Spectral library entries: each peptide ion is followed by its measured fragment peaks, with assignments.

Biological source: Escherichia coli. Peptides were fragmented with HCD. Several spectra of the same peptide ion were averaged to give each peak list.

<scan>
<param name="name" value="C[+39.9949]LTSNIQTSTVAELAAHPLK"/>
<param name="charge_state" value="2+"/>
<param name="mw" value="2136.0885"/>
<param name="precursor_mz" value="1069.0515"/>
<mz>1556.730 1465.810 1337.744 1237.704 1236.684 1060.537 1047.537 949.536 878.511 869.521 672.302 636.382 587.355 565.340 559.219 541.208 496.188 494.312 476.301 427.165 409.153 371.192 358.144 357.250 339.203 330.148 312.136 303.131 288.203 285.121 282.182 270.145 268.165 260.197 249.123 244.166 242.150 235.119 230.113 228.134 221.129 215.138 212.103 211.145 202.082 201.123 200.139 187.144 187.107 183.150 175.119 171.112 171.076 169.134 169.097 159.091 147.113 141.102 136.076 130.086 129.103 120.081 110.071 101.071</mz>
<h>13 15 27 14 14 15 41 22 12 16 37 15 13 12 16 26 18 26 23 38 19 11 100 37 12 13 11 23 25 11 14 13 14 13 19 11 14 17 14 16 14 16 12 18 18 18 15 12 12 27 70 14 12 11 28 20 24 16 29 14 28 26 55 15</h>
<assignment>"" "y14" "y13" "" "" "p-17^2+" "" "" "y8" "" "b6" "y6" "" "" "b5" "b5-18" "" "y4" "y4-18" "b4-18" "" "" "b3" "y3" "" "a3" "" "internal-TSN" "" "internal-TSN-18" "" "" "" "y2" "" "" "" "" "" "" "" "" "" "" "" "" "" "" "" "" "" "" "" "" "" "" "y1" "" "" "y1-17" "y1-18" "" "Imm-H" "Imm-Q"</assignment>
</scan>
Probability correct: 99%

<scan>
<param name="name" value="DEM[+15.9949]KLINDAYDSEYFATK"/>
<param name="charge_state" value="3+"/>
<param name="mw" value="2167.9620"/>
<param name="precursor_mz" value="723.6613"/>
<mz>1423.605 1406.583 1405.600 1400.636 1309.561 1194.534 1123.496 1119.516 1118.515 1117.516 1083.549 1076.585 1015.490 966.441 960.433 900.481 845.407 825.900 825.749 825.425 825.096 824.962 824.407 816.447 806.519 758.373 717.854 710.404 632.382 629.331 466.267 456.245 414.198 413.213 397.170 396.188 371.194 348.189 343.162 341.219 319.198 312.228 301.115 300.129 299.172 286.176 267.208 248.160 246.144 243.109 242.150 234.145 230.078 228.133 227.176 225.123 215.139 213.160 202.082 199.181 199.145 185.165 175.119 171.150</mz>
<h>33 4 3 3 12 15 34 4 3 3 3 9 3 3 24 4 12 7 3 100 7 8 4 3 3 4 4 5 6 8 10 5 10 4 4 3 8 5 4 5 7 19 15 3 4 3 4 6 5 7 10 3 14 4 20 4 4 4 3 51 32 6 6 26</h>
<assignment>"y12" "y12-17" "y12-18" "" "y11" "y10" "y9" "" "" "" "" "" "" "" "y8" "" "y7" "" "" "" "" "" "" "" "" "y6" "" "" "" "y5" "y4" "internal-LIND" "y7-18^2+" "" "" "" "" "" "internal-IND" "internal-LIN" "y3" "" "internal-NDA" "" "" "" "" "y2" "" "" "" "" "" "" "" "y4-17^2+" "" "" "" "" "" "" "" ""</assignment>
</scan>
Probability correct: 99%

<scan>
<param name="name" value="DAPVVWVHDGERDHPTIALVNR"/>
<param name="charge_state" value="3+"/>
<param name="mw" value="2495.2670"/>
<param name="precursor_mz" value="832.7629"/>
<mz>1155.624 1130.420 1107.099 1086.487 1085.499 1057.555 1029.376 1021.580 1020.598 1008.022 999.511 958.332 914.982 883.545 865.446 856.935 827.101 815.440 807.389 796.920 794.427 772.380 770.747 770.066 764.745 757.409 754.365 739.403 726.388 725.886 705.376 694.386 672.350 668.344 648.336 621.298 555.339 543.747 499.743 482.270 464.238 442.273 428.217 422.159 383.195 369.253 355.202 341.185 314.173 296.200 293.116 284.126 265.121 261.161 256.167 244.168 244.131 233.167 227.104 226.121 215.141 197.130 185.166 175.120</mz>
<h>18 35 15 38 26 41 18 9 15 100 10 21 49 18 54 7 14 16 9 16 11 11 67 11 10 13 78 41 20 10 17 7 11 11 10 14 6 12 7 18 15 10 17 26 29 8 12 49 15 16 25 23 17 7 7 11 25 22 8 8 9 25 6 13</h>
<assignment>"y20^2+" "" "y19^2+" "" "" "y18^2+" "" "" "y9" "y17^2+" "y17-17^2+" "" "y16^2+" "y8" "y15^2+" "y15-17^2+" "p-17^3+" "" "b14^2+" "y14^2+" "y21^3+" "" "y20^3+" "" "" "" "" "y13^2+" "" "" "" "" "" "b6" "" "" "" "" "" "b5" "" "y8^2+" "" "" "b4" "" "a4" "" "" "internal-PVV" "" "b3" "" "" "" "" "" "" "" "" "internal-TI" "internal-PV" "" "y1"</assignment>
</scan>
Probability correct: 99%